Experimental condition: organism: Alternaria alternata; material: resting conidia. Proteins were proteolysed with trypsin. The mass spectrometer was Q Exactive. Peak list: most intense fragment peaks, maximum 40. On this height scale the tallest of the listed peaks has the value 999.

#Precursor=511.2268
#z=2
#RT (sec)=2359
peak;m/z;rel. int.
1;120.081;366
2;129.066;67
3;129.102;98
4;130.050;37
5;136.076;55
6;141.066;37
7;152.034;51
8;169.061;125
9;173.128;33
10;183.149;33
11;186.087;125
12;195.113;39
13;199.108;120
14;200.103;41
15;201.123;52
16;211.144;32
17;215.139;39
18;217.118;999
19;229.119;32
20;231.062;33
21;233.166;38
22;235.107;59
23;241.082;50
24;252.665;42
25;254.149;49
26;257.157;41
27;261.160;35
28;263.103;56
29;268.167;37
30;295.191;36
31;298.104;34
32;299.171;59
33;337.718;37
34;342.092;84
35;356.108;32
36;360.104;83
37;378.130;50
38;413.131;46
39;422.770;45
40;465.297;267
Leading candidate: GQEDDFLPT - 0.30; or anything else - 0.70
Matched peaks:
- imm F, 120.08
- b2-17, 169.06
- int(LP-28), 183.15
- b2, 186.09
- y2-18, 199.11
- int(LP), 211.14
- y2, 217.12
- int(DD), 231.06
- int(FL-28), 233.17
- int(DF-28), 235.11
- int(FL), 261.16
- int(DF), 263.10
- b3-17, 298.10
- int(EDD-18), 342.09
- int(EDD), 360.10
- int(DDF), 378.13
- b4-17, 413.13